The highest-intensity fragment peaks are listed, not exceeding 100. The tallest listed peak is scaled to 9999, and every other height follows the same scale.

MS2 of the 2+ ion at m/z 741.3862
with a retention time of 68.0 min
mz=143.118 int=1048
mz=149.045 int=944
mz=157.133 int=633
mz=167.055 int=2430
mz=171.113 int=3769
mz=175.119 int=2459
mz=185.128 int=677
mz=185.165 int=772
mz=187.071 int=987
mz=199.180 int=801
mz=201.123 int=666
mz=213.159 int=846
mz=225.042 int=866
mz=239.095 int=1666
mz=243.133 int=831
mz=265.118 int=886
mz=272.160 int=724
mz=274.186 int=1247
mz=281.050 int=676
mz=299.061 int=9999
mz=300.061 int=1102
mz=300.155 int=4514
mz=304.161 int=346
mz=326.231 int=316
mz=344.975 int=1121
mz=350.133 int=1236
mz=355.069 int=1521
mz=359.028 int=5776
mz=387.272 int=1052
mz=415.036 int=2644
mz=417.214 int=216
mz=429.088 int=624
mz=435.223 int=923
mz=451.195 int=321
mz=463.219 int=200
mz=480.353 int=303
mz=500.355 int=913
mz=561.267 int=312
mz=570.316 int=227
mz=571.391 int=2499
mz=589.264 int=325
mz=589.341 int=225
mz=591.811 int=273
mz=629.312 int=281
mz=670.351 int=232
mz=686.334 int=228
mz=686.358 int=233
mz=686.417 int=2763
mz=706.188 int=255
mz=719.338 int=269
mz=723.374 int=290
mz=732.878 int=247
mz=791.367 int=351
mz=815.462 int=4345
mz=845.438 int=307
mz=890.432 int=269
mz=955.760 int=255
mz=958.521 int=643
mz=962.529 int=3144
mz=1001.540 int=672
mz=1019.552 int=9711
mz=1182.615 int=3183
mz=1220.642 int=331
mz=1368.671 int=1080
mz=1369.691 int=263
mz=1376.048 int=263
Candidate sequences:
1) LGEYGFQ(deam)N(deam)ALIVR (0.99)
Molecular formula: C68H104N16O21 | Share of listed intensity explained: 55% | Backbone bonds with an ion: 12 of 12 | Protein: Albumin (ALB, P02769) | Location: 421-433 | Taxon: Bos taurus | Order taken from the database: none
Identified fragments: y1+ (175.12), y2+ (274.19), y3+ (387.27), y4+ (500.36), y5+ (571.39), y6+ (686.42), y7+ (815.46), y8+ (962.53), y9+ (1019.55), y10+ (1182.62), y10++ (591.81), y12+ (1368.67), b2+ (171.11), b3+ (300.16), b4+ (463.22), a2+ (143.12), a3+ (272.16), a4+ (435.22), precursor-NH3++ (732.88), internal AL-CO (157.13), internal AL (185.13), internal IV-CO (185.17), internal GE (187.07), internal IV (213.16), internal GEY (350.13)

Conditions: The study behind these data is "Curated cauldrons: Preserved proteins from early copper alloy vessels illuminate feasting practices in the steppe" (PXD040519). The sample was sourced from Ovis aries. Proteomic analysis of food residues scraped from the inside of early copper-alloy cauldrons from Maykop-period burials, to identify which foods were cooked or served in them. Each run is the residue from one cauldron sample; there are no experimental groups. Sample conditions: material: food residue from copper-alloy cauldron; setting: archaeological burial context. Proteins were proteolysed with trypsin. Data acquired on Q Exactive.